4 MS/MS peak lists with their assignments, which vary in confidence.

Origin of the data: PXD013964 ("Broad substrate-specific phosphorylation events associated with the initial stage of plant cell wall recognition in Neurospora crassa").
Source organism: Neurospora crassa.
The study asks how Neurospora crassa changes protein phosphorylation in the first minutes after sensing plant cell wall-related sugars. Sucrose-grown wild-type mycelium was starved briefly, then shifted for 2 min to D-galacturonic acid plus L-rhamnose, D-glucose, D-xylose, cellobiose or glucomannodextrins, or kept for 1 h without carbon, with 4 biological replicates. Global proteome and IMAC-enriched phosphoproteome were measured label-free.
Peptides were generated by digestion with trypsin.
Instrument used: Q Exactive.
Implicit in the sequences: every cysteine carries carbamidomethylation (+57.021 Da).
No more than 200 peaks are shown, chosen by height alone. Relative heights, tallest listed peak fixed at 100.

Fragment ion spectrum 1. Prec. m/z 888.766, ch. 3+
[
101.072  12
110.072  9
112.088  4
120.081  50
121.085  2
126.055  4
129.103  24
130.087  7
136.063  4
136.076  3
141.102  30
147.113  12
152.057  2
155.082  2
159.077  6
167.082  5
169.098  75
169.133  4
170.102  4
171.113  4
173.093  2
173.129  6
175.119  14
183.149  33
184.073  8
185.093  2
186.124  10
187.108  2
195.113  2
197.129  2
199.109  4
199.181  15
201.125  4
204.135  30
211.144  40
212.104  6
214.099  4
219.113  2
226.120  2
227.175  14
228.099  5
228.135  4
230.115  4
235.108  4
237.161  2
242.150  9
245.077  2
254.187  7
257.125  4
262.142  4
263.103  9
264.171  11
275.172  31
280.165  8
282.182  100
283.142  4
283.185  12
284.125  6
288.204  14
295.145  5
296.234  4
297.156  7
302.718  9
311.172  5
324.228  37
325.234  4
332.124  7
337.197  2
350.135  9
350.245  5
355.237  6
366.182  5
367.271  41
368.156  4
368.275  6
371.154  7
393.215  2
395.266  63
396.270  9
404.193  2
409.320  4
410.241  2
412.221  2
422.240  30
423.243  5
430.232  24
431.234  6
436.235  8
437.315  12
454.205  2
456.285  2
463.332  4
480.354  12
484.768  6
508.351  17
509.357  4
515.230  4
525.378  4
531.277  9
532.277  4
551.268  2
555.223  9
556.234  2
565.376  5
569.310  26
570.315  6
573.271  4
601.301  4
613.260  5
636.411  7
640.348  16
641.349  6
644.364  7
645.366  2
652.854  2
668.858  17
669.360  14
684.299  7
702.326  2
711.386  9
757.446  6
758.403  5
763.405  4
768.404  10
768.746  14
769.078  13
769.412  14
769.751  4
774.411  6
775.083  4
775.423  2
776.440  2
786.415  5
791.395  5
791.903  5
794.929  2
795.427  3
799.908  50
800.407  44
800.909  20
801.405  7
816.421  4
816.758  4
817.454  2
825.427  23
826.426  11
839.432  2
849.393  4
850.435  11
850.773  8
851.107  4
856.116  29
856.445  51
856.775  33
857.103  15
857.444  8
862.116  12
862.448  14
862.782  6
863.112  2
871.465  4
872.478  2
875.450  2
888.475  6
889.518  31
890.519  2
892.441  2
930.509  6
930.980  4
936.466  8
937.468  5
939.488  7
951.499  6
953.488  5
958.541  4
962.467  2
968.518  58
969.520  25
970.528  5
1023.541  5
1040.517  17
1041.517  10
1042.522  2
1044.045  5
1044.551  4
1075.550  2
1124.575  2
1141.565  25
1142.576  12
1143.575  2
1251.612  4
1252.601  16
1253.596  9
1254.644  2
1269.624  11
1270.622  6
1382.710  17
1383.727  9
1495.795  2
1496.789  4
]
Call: FDSLNLSNAGSRPRT[Phospho]PPPSSSALGR
How sure: 0.80
Next best: none
Precursor neutral mass: 2663.276 Da
What each peak is:
| m/z | ion |
|---|---|
| 112.088 | imm. R-NH3 |
| 120.081 | imm. F |
| 121.085 | imm. F+i |
| 175.119 | y1 |
| 235.108 | a2 |
| 263.103 | b2 |
| 332.124 | b3-H2O |
| 350.135 | b3 |
| 436.235 | y9^2 |
| 652.854 | y13-H3PO4^2 |
| 774.411 | y8 |
| 799.908 | b15-H3PO4^2 |
| 800.407 | b15-H3PO4^2+i |
| 800.909 | b15-H3PO4^2+2i |
| 801.405 | y23^3 |
| 856.116 | precursor-H3PO4^3 |
| 856.445 | precursor-H3PO4^3+i |
| 856.775 | precursor-H3PO4^3+2i |
| 857.103 | precursor-H3PO4^3+3i |
| 871.465 | y9 |
| 951.499 | y10-NH3 |
| 962.467 | b9 |
| 968.518 | y10 |
| 969.520 | y10+i |
| 970.528 | y10+2i |

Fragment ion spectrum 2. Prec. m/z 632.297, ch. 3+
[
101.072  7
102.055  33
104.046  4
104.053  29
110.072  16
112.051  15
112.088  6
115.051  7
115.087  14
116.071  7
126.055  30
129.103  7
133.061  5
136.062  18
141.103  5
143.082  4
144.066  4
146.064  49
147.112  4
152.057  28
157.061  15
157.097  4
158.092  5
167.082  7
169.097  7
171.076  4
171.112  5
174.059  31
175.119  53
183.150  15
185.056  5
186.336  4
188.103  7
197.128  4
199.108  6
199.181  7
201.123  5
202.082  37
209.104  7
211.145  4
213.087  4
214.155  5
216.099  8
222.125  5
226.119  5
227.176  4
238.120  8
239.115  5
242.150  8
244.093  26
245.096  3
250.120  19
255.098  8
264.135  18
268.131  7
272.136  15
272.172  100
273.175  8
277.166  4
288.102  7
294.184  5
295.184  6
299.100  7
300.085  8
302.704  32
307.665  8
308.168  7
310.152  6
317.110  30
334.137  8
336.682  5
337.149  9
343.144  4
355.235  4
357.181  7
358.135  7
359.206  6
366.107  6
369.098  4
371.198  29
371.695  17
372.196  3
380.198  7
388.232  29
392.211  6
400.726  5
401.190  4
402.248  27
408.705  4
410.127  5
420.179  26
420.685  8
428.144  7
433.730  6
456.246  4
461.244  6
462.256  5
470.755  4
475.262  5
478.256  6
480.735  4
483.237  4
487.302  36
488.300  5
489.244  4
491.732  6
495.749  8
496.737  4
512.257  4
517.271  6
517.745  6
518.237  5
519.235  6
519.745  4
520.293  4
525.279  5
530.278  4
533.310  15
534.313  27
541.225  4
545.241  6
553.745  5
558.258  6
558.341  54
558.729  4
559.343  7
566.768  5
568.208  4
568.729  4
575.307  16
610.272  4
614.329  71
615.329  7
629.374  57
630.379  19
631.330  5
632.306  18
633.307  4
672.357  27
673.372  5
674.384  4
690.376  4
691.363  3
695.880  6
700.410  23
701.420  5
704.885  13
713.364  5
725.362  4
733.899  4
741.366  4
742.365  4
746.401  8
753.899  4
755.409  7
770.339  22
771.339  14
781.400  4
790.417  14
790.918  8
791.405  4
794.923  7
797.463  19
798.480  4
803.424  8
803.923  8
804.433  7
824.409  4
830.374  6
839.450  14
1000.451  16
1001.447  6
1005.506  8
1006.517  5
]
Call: [Acetyl]-TEPIAHTPS[Phospho]PQPDLNR
How sure: 0.70
Next best: [Acetyl]-TEPIAHT[Phospho]PSPQPDLNR (0.15)
Localization is not certain.
Precursor neutral mass: 1893.869 Da
What each peak is for the leading candidate:
| m/z | ion |
|---|---|
| 101.072 | imm. Q |
| 102.055 | imm. E |
| 110.072 | imm. H |
| 112.088 | imm. R-NH3 |
| 116.071 | a1 |
| 144.066 | b1 |
| 158.092 | y1-NH3 |
| 175.119 | y1 |
| 255.098 | b2-H2O |
| 272.136 | y2-NH3 |
| 307.665 | y5^2 |
| 308.168 | y5^2+i |
| 371.695 | y6^2 |
| 372.196 | y6^2+i |
| 402.248 | y3 |
| 483.237 | b4 |
| 517.271 | y4 |
| 614.329 | y5 |
| 615.329 | y5+i |
| 725.362 | y6-NH3 |
| 839.450 | y7 |
| 1005.506 | y9-H3PO4 |
| 1006.517 | y9-H3PO4+i |

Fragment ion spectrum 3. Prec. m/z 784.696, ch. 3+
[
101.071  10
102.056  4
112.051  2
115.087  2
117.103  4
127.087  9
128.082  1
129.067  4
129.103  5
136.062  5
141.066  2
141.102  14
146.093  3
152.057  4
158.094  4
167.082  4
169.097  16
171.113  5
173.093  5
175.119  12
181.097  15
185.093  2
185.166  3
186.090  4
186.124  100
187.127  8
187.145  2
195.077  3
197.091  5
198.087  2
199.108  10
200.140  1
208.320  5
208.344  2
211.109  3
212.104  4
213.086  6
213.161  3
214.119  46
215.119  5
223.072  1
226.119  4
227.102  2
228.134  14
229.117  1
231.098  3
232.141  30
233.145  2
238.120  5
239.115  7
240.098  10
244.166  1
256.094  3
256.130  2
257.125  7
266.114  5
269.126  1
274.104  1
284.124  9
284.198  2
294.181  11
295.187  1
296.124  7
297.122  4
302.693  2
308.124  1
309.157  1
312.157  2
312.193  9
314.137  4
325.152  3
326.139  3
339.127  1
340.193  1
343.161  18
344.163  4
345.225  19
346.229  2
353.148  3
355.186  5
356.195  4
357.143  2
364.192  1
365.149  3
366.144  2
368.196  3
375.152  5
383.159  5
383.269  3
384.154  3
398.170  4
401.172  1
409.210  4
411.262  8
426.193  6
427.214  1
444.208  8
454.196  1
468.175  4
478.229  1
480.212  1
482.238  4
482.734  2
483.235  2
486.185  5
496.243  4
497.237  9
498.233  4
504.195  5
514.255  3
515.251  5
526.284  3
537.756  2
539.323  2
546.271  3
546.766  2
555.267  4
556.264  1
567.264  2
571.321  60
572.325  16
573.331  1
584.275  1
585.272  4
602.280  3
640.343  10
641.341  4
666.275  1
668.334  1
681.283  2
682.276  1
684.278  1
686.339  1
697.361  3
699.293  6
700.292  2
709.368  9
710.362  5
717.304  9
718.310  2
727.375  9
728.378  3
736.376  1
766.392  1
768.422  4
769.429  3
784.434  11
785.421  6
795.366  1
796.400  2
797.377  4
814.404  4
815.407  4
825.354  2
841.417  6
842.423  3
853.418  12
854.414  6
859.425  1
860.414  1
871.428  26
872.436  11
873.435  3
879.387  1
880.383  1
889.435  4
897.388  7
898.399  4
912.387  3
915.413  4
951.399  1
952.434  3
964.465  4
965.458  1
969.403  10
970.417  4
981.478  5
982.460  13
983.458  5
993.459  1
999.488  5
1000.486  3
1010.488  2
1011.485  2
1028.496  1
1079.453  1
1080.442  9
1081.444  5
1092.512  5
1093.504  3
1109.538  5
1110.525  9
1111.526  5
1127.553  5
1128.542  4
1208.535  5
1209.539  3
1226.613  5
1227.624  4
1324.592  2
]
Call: NVETASDPTIVQQGSSS[Phospho]PELGR
How sure: 0.95
Next best: none
Precursor neutral mass: 2351.066 Da | Order taken from the database: N1-V2, P8-T9, S16-S17, P18-E19
What each peak is:
| m/z | ion |
|---|---|
| 101.071 | imm. Q |
| 102.056 | imm. E |
| 158.094 | y1-NH3 |
| 171.113 | int LG |
| 173.093 | int TA |
| 175.119 | y1 |
| 181.097 | int PT-H2O |
| 185.093 | int DP-CO |
| 185.166 | int IV-CO |
| 186.124 | a2 |
| 187.127 | a2+i |
| 197.091 | b2-NH3 |
| 199.108 | int PT |
| 200.140 | int VQ-CO |
| 211.109 | int VE-H2O |
| 213.086 | int DP |
| 213.161 | int IV |
| 214.119 | b2 |
| 227.102 | int PE |
| 228.134 | int VQ |
| 229.117 | int VE |
| 231.098 | int ET |
| 232.141 | y2 |
| 233.145 | y2+i |
| 256.094 | int ASD-H2O |
| 257.125 | int QQ |
| 274.104 | int ASD |
| 294.181 | int PTI-H2O |
| 295.187 | int PTI-H2O+i |
| 296.124 | int DPT-H2O |
| 312.193 | int PTI |
| 314.137 | int DPT |
| 325.152 | b3-H2O |
| 326.139 | b3-NH3 |
| 343.161 | b3 |
| 344.163 | b3+i |
| 345.225 | y3 |
| 346.229 | y3+i |
| 356.195 | int VQQ |
| 364.192 | y7-H3PO4^2 |
| 375.152 | int TASD |
| 411.262 | int PTIV |
| 426.193 | b4-H2O |
| 444.208 | b4 |
| 497.237 | b5-H2O |
| 515.251 | b5 |
| 539.323 | int PTIVQ |
| 571.321 | y5 |
| 572.325 | y5+i |
| 573.331 | y5+2i |
| 584.275 | b6-H2O |
| 602.280 | b6 |
| 640.343 | y6-H3PO4 |
| 641.341 | y6-H3PO4+i |
| 699.293 | b7-H2O |
| 700.292 | b7-H2O+i |
| 717.304 | b7 |
| 718.310 | b7+i |
| 727.375 | y7-H3PO4 |
| 728.378 | y7-H3PO4+i |
| 814.404 | y8-H3PO4 |
| 815.407 | y8-H3PO4+i |
| 825.354 | y7 |
| 871.428 | y9-H3PO4 |
| 872.436 | y9-H3PO4+i |
| 873.435 | y9-H3PO4+2i |
| 897.388 | b9-H2O |
| 898.399 | b9-H2O+i |
| 912.387 | y8 |
| 915.413 | b9 |
| 951.399 | y9-H2O |
| 969.403 | y9 |
| 999.488 | y10-H3PO4 |
| 1000.486 | y10-H3PO4+i |
| 1010.488 | b10-H2O |
| 1011.485 | b10-H2O+i |
| 1028.496 | b10 |
| 1079.453 | y10-H2O |
| 1080.442 | y10-NH3 |
| 1081.444 | y10-NH3+i |
| 1109.538 | b11-H2O |
| 1110.525 | b11-NH3 |
| 1111.526 | b11-NH3+i |
| 1127.553 | b11 |
| 1226.613 | y12-H3PO4 |
| 1227.624 | y12-H3PO4+i |
| 1324.592 | y12 |

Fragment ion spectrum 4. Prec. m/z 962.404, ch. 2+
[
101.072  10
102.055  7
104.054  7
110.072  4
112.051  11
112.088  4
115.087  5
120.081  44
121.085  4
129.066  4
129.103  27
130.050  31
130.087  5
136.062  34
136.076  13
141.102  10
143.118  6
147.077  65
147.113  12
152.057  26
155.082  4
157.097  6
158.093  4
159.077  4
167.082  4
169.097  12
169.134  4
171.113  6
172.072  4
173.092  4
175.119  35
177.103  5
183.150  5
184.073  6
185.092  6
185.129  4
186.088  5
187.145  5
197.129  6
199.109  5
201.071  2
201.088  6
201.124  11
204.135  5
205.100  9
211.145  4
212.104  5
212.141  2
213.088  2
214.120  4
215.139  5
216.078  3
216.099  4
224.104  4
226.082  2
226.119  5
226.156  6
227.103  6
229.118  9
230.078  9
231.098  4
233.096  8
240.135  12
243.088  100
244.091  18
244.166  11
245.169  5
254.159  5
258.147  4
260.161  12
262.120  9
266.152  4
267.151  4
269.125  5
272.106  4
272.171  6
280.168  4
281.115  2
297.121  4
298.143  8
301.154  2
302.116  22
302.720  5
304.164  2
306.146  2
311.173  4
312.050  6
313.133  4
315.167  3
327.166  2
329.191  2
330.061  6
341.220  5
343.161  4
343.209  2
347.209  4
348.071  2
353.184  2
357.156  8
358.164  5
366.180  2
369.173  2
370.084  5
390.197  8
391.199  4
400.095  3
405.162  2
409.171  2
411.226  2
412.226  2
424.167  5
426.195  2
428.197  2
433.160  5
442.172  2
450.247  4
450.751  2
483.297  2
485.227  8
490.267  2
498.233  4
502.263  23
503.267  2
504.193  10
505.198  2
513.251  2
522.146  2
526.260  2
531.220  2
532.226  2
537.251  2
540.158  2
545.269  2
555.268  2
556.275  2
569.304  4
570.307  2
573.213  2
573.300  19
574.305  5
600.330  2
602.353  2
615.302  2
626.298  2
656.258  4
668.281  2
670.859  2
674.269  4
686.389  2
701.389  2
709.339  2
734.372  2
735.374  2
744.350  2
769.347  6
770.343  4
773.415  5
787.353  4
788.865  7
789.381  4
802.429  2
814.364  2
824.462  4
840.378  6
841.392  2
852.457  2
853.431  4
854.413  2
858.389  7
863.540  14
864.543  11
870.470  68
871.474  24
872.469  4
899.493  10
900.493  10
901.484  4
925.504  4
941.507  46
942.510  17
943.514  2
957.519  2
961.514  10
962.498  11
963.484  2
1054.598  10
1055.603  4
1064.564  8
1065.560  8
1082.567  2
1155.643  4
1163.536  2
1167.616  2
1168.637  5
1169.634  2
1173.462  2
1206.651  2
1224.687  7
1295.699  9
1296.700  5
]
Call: TMS[Phospho]MAS[Phospho]TIAPSIAPTER
How sure: 0.90
Next best: none
Precursor neutral mass: 1922.793 Da | Order taken from the database: T1-M2, M4-S6, P14-T15
What each peak is:
| m/z | ion |
|---|---|
| 102.055 | imm. E |
| 104.054 | imm. M |
| 112.088 | imm. R-NH3 |
| 158.093 | y1-NH3 |
| 175.119 | y1 |
| 205.100 | a2 |
| 233.096 | b2 |
| 302.116 | b3-H3PO4 |
| 304.164 | y2 |
| 370.084 | int S[Phospho]MA |
| 400.095 | b3 |
| 433.160 | b4-H3PO4 |
| 502.263 | y4 |
| 503.267 | y4+i |
| 504.193 | b5-H3PO4 |
| 505.198 | b5-H3PO4+i |
| 573.300 | y5 |
| 574.305 | y5+i |
| 686.389 | y6 |
| 773.415 | y7 |
| 852.457 | y8-H2O |
| 870.470 | y8 |
| 871.474 | y8+i |
| 941.507 | y9 |
| 942.510 | y9+i |
| 943.514 | y9+2i |
| 1054.598 | y10 |
| 1055.603 | y10+i |
| 1155.643 | y11 |
| 1295.699 | y13-H3PO4 |
| 1296.700 | y13-H3PO4+i |